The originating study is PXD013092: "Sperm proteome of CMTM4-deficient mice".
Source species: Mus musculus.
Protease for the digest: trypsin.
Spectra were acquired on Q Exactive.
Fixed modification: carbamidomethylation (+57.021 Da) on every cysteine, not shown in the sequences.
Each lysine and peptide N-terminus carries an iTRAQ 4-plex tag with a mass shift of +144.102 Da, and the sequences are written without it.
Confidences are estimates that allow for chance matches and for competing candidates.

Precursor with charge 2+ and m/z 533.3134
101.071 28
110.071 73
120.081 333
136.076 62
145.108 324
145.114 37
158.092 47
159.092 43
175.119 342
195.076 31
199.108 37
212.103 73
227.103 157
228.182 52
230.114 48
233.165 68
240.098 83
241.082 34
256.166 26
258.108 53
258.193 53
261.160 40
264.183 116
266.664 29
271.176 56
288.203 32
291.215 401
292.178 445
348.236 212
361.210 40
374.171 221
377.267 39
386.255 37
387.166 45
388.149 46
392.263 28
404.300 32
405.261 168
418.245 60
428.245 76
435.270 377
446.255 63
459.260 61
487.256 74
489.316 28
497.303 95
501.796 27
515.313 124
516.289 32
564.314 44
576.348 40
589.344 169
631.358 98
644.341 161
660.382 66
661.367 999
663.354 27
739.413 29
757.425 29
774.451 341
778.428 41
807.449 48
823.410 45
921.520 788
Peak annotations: 120.081 = imm(F) | 145.108 = cleaved tag | 158.092 = y1-NH3 | 175.119 = y1 | 199.108 = int. PE-CO | 227.103 = int. PE | 233.165 = int. FI-CO | 261.160 = int. FI | 264.183 = a1 | 271.176 = y2-NH3 | 288.203 = y2 | 292.178 = b1 | 374.171 = int. PEF | 377.267 = a2 | 405.261 = b2 | 418.245 = y3-NH3 | 435.270 = y3 | 487.256 = int. IPEF | 564.314 = y4 | 631.358 = b4 | 644.341 = y5-NH3 | 661.367 = y5 | 757.425 = y6-NH3 | 774.451 = y6 | 778.428 = b5
Top hit: FIPEFIR (99%)
Precursor error: -1.7 ppm
Intensity explained: 59%
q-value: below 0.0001
Protein: Dolichol-phosphate mannosyltransferase subunit 1 (Dpm1, O70152)
Location: 127-133
Protein's organism: Mus musculus
Stretches of unproven order: none